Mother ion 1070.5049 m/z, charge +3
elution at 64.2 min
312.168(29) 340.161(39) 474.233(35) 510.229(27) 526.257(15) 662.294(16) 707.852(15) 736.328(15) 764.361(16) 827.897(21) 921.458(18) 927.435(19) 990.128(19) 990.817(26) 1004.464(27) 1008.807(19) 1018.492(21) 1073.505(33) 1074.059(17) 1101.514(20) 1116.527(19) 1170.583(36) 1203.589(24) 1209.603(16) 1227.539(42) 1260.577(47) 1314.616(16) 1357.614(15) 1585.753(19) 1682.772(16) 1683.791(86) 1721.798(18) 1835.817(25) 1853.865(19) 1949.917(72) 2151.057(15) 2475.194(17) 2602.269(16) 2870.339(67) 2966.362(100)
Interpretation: GGAGPP[Oxidation]GPEGGKGPAGP[Oxidation]PGPP[Oxidation]GTSGPP[Oxidation]GLQGMP[Oxidation]GER [speculative, 35%] / other [fair, 65%]
Annotated peaks: a5 at 312.168; b5 at 340.161; y4 at 474.233; b7 at 510.229; y6 at 662.294; b9 at 736.328; b19^2+ at 764.361; y33^3+ at 1008.807; y10 at 1073.505; y24^2+ at 1116.527; b15 at 1203.589; b16 at 1260.577; y13 at 1314.616; y16 at 1585.753; y17 at 1682.772; y18-18 at 1721.798; y20 at 1949.917; y31 at 2870.339

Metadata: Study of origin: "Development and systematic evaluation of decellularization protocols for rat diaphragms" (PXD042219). Organism of origin: Rattus norvegicus. The study compares decellularization protocols for rat diaphragms using 1% or 0.1% sodium dodecyl sulfate or 4% sodium deoxycholate, applied by orbital shaking or retrograde perfusion through the vena cava. Decellularized matrices were assessed by DNA quantification, biomechanics, histology, electron microscopy and proteomics. Cleaved with trypsin. Instrument: impact II.